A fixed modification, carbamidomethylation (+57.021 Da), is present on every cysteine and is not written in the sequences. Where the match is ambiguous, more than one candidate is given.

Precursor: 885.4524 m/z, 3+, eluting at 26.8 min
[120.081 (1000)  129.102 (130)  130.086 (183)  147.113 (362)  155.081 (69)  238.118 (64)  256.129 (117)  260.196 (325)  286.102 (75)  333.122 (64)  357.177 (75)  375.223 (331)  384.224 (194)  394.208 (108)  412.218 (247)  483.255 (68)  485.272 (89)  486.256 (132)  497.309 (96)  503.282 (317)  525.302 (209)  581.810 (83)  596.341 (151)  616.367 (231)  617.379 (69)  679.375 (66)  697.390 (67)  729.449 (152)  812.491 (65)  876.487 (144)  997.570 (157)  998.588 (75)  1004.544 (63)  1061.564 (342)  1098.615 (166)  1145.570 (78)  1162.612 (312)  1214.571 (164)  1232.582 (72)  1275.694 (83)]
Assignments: 147.113 [y1 +K]; 260.196 [y2 +L]; 375.223 [y3 +D]; 503.282 [y4 +Q]; 616.367 [y5 +L]; 729.449 [y6 +L]; 876.487 [y7 +M[+15.9949]]; 1004.544 [y8 +Q]; 1061.564 [y9 +G]; 1162.612 [y10 +T]; 581.810 [y10^2+]; 1275.694 [y11 +L]; 155.081 [b2 +GP]; 256.129 [b3 +T]; 412.218 [b5 +GV]; 525.302 [b6 +I]; 596.341 [b7 +A]; 697.390 [b8 +T]; 1232.582 [b13]; 129.102 [y1-H2O]; 130.086 [y1-NH3]; 485.272 [y4-H2O]; 486.256 [y4-NH3]; 812.491 [y7-CH4SO]; 997.570 [y9-CH4SO]; 1098.615 [y10-CH4SO]; 238.118 [b3-H2O]; 394.208 [b5-H2O]; 679.375 [b8-H2O]; 1214.571 [b13-H2O]; 384.224 [a5]; 497.309 [a6]; 333.122 [internal GQM[+15.9949]]; 357.177 [internal LQD]; 120.081 [immonium F]
Potential peptides:
1. GPTGVIATTMTDSFLTGQM[+15.9949]LLQDLK (0.99)
Molecular formula: C115H192N28O39S2 | Theoretical neutral mass: 2653.3343 Da | Precursor error: +0.4 ppm | Protein match: NADPH:adrenodoxin oxidoreductase, mitochondrial (FDXR, P22570) | Position in protein: 402-426 | Order taken from the database: G1-P2, G4-V5, T9-S13

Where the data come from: The sample is from Homo sapiens. Proteins were cut into peptides with trypsin. Ion dissociation was performed by HCD.